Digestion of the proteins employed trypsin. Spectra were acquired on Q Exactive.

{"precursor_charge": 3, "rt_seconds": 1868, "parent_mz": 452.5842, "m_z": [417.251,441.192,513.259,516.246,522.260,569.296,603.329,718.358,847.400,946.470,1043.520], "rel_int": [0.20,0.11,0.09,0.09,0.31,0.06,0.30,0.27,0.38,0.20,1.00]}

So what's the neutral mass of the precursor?
1354.731 Da [(m/z − 1.00728) × 3].

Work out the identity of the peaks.
y3 +ELR = 417.251 | y4 +W = 603.329 | y5 +D = 718.358 | y6 +E = 847.400 | y7 +V = 946.470 | y8 +P = 1043.520 | y8 2+ = 522.260 | y8-H2O 2+ = 513.259

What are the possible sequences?
IAKPVEDWELR (confidence 0.99)

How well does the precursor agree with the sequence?
Expected m/z 452.5821; deviation +4.6 ppm.

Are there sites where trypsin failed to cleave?
Zero missed sites.

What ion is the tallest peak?
You are looking at y8 at m/z 1043.520, which corresponds to the last 8 residues (PVEDWELR), charge 1+.